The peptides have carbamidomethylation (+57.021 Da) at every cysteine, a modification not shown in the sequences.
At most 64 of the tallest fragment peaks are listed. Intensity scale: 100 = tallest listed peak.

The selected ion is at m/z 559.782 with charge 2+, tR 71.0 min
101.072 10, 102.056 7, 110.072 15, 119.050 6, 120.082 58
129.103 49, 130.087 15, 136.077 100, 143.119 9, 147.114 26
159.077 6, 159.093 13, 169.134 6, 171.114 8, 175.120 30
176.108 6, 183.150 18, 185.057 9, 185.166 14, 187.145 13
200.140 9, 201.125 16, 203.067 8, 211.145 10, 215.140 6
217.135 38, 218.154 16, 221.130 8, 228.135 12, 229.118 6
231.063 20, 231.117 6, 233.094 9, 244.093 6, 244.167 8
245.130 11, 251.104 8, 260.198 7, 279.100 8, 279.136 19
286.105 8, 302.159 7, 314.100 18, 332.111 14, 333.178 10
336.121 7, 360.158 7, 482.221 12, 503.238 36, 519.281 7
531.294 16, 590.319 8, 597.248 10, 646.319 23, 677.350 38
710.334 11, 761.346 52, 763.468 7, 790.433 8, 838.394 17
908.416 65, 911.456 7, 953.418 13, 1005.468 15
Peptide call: LPFDDENIR
ID confidence: 0.99
Formula: C49H75N13O17 | Theoretical neutral mass: 1117.5404 Da | Matched intensity: 32% | Backbone bonds with an ion: 6 of 8 | Precursor neutral mass: 1117.549 Da | Stretches of unproven order: E6-I8
Explained peaks:
y7: 908.416
F immonium: 120.082
y6: 761.346
y8 2+: 503.238
y1: 175.120
y5: 646.319
a2: 183.150
y4: 531.294
y8: 1005.468
b2: 211.145
E immonium: 102.056
PFD internal: 360.158
Further peaks fit a co-eluting peptide: YDGALDCFR, charge 2, m/z 558.75; its peaks: b2 279.100, b3 336.121, y3 482.221, y4 597.248, y5 710.334, y7 838.394, y8 953.418

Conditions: Derived from Candida albicans. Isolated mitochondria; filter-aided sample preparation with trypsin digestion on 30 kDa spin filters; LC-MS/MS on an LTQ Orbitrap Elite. Sample details: material: isolated mitochondria; extract: FASP trypsin digest. Proteins were cut into peptides with trypsin. The instrument was LTQ Orbitrap Elite, and the fragmentation method was HCD.